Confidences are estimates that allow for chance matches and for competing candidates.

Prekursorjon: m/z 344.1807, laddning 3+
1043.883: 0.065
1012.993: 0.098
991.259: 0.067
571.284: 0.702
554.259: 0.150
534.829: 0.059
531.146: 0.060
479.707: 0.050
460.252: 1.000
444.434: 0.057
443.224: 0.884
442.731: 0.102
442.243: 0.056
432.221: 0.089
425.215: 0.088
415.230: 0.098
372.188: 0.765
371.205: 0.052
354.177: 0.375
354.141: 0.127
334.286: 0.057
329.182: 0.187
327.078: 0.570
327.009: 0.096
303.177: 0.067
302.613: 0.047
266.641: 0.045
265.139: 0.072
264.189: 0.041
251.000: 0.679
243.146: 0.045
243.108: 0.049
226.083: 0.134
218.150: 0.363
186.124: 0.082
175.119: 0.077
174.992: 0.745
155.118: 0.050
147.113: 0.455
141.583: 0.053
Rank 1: KGEGAQNQAK
ID confidence: 99%
PTMs: none
Precursor mass error: -0.0 ppm
Matched intensity: 59%
Bond coverage: 6 of 9
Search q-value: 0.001
Source protein: Ribosome-binding protein 1 (Rrbp1, Q99PL5)
Species: Mus musculus
Neutral mass: 1029.520 Da
Marked peaks: {"147.113": "y1 +K", "218.150": "y2 +A", "460.252": "y4 +NQ", "186.124": "b2 +KG", "372.188": "b4 +EG", "443.224": "b5 +A", "571.284": "b6 +Q", "329.182": "y3-NH3", "442.243": "y4-H2O", "354.177": "b4-H2O", "425.215": "b5-H2O", "554.259": "b6-NH3", "415.230": "a5", "243.108": "internal QN"}

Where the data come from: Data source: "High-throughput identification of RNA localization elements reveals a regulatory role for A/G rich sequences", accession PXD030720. The sample was prepared from Mus musculus. Desthiobiotinylated in vitro transcribed RNA probes on streptavidin beads incubated with differentiated CAD or N2a cell lysate; eluates TCA-precipitated, microwave-assisted trypsin digestion; nanoAcquity UPLC with Q Exactive, HCD; MaxQuant label-free. The sample: material: RNA pull-down eluate from differentiated neuronal cell lysate; extract: desthiobiotinylated RNA affinity purification. Digestion protease: trypsin. Instrument for these spectra: Q Exactive HF. The peak lists were processed by MaxQuant, which moves fragments of known charge to their 1+ m/z.